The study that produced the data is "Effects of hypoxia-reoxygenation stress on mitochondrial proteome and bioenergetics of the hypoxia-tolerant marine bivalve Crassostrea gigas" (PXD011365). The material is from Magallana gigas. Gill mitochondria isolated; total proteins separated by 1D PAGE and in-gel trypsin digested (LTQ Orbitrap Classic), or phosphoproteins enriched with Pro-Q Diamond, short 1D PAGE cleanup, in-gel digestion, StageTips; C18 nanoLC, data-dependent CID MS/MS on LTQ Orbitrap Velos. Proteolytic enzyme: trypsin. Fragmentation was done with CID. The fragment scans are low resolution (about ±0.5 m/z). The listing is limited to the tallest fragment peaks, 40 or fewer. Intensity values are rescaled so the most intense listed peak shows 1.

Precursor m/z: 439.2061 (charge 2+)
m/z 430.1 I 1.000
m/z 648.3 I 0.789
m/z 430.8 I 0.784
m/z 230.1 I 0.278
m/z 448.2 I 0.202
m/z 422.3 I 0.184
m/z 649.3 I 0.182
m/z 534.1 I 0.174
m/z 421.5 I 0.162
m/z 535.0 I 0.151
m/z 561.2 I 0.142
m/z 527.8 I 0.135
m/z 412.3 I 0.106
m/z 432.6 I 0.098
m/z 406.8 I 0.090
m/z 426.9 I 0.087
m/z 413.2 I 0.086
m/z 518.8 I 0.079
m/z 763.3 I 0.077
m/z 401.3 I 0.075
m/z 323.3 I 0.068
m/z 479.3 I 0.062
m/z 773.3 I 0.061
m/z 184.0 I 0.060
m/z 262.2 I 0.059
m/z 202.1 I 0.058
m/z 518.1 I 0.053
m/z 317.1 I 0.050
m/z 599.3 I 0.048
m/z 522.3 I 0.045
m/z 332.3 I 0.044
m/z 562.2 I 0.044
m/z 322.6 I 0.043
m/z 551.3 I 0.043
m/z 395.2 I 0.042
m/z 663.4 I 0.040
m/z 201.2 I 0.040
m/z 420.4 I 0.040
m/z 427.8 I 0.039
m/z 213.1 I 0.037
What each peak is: 262.2 is y2 | 448.2 is y3 | 561.2 is y4 | 648.3 is y5 | 763.3 is y6 | 230.1 is b2 | 317.1 is b3 | 213.1 is b2-NH3 | 599.3 is b5-NH3 | 202.1 is a2 | 430.1 is parent-H2O(2+) | 562.2 is y4 isotope | 649.3 is y5 isotope
Match: NDSLWDK
Match confidence: 0.99
Modified residues: none
Precursor error: -0.1 ppm
Cleavages seen: 5 of 6
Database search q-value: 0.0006
Neutral mass: 876.398 Da
Stretches of unproven order: D6-K7